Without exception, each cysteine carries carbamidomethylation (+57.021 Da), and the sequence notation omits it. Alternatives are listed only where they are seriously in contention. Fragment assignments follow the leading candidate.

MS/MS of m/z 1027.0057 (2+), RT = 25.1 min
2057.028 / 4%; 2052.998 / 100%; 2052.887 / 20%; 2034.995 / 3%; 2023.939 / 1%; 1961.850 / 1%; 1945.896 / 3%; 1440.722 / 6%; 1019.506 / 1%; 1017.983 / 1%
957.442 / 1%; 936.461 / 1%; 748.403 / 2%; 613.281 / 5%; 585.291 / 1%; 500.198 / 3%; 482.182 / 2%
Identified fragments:
  482.182 b5-H2O
  500.198 b5
  585.291 a6
  613.281 b6
  748.403 y6
  1017.983 prec-H2O^2
  1440.722 y14
  2052.998 prec
Sequence: SPDEALPGGLGSHSPYALER
Conf.: low
Observed mass: 2051.997 Da

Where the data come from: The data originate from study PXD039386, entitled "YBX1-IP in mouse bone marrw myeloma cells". Sampled organism(s): Mus musculus. Sample details: material: bone marrow myeloma cells; treatment: immunoprecipitation with anti-YBX1 antibody; extract: YBX1 immunoprecipitate, in-gel trypsin digest. Digestion was done with trypsin. These are CID spectra acquired on Q Exactive HF.